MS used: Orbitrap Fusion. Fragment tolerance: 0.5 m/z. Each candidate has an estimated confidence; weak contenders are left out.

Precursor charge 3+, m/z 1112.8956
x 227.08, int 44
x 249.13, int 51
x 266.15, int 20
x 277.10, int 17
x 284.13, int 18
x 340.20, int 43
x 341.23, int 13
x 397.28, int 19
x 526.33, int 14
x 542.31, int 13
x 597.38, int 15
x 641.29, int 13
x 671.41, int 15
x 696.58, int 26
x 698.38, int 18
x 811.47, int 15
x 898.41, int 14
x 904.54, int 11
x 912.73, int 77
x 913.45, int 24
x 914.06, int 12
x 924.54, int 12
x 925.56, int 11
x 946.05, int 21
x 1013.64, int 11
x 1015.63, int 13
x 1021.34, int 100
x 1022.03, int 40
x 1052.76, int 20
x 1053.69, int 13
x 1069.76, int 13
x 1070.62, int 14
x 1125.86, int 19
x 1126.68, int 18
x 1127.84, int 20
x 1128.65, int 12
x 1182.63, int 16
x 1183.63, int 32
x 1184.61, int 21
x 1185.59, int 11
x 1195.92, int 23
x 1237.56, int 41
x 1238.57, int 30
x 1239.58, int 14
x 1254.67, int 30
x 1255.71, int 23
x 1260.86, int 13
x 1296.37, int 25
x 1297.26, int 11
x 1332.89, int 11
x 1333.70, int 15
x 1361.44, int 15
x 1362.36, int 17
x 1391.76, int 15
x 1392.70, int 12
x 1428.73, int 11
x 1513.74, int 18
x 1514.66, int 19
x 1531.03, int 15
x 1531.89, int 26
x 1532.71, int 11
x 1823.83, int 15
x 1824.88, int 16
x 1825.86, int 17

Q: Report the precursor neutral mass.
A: Multiplying (m/z − 1.00728) by 3 gives a neutral mass of 3335.665 Da.

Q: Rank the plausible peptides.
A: YLPELMAEK[Label:13C(6)15N(2)]DSLDPSFTHAMQLLTAEIEK[Label:13C(6)15N(2)]
Assignment confidence: very strong
Other contenders: nothing close

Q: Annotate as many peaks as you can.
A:
1021.34	y27+++
912.73	y16++
249.13	a2
1237.56	y11-NH3
1183.63	y10
1254.67	y11
1238.57	y11-NH3 M+1
696.58	y12++
1255.71	y11 M+1
1195.92	y21++
1184.61	y10 M+1
266.15	y2-H2O
1127.84	y20++
1514.66	b13 M+1
397.28	y3
284.13	y2
1513.74	b13
698.38	y6
277.10	b2
1824.88	y16 M+1
1823.83	y16
1391.76	y12
1361.44	y24++
597.38	y5
1531.03	y27++
811.47	y7
526.33	y4
542.31	b9++
914.06	b16-H2O++ or b24+++
1392.70	y12 M+1
924.54	y8

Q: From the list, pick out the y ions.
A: y2, y3, y4, y5, y6, y7, y8, y10, y11, y12, y16, y20, y21, y24 and y27.

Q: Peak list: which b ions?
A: b2, b9 and b13.

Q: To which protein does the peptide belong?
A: KH domain-containing, RNA-binding, signal transduction-associated protein 1 (KHDRBS1, Q07666), residues 103 to 131.